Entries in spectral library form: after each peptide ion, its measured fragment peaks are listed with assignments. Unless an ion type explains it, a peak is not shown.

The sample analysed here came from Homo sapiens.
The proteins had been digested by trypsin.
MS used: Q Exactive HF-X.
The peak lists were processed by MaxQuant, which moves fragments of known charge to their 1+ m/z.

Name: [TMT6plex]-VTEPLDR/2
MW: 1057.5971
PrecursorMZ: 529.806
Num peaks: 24
102.055 87 imm. E
112.087 88 imm. R-NH3
157.109 32 y1-H2O
158.093 159 y1-NH3
175.120 999 y1
230.171 867 tag ion
273.120 79 y2-NH3
290.147 32 y2
301.245 155 a1
326.172 94 int. PLD
329.240 191 b1
386.201 28 y3-NH3
412.277 29 b2-H2O
430.287 119 b2
483.258 138 y4-NH3
500.284 346 y4
541.320 30 b3-H2O
559.331 455 b3
656.384 60 b4
730.376 115 y6
741.473 38 a5
769.468 40 b5
884.501 87 b6
1058.607 727 prec
Probability correct: 99%